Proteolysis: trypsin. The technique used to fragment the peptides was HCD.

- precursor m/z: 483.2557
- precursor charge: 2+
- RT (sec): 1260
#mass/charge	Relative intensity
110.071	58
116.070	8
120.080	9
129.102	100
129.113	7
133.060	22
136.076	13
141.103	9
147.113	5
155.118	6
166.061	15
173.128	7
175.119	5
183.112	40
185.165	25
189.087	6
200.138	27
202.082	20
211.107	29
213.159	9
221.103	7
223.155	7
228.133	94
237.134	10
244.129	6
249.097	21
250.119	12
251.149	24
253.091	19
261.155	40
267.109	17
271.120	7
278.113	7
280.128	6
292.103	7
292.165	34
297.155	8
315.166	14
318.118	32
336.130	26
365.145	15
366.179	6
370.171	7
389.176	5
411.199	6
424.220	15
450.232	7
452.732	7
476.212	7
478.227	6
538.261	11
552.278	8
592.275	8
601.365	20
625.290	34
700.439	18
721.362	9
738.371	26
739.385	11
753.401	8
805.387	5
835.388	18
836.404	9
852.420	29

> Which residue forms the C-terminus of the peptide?
It is asparagine (N).

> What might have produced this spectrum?
INLSNYKN
Confidence: confident

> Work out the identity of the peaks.
133.060 [y1], 261.155 [y2], 424.220 [y3], 538.261 [y4], 625.290 [y5], 738.371 [y6], 852.420 [y7], 228.133 [b2], 244.129 [y2-NH3], 835.388 [y7-NH3], 211.107 [b2-NH3], 200.138 [a2], 297.155 [internal NLS-H2O], 315.166 [internal NLS], 365.145 [internal SNY], 478.227 [internal LSNY], 136.076 [Imm-Y]

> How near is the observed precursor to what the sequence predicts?
By calculation the m/z is 483.2562, which means an error of -1.0 ppm.

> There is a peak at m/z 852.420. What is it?
At m/z 852.420 the ion is y7, which denotes the last 7 residues (NLSNYKN), charge 1+.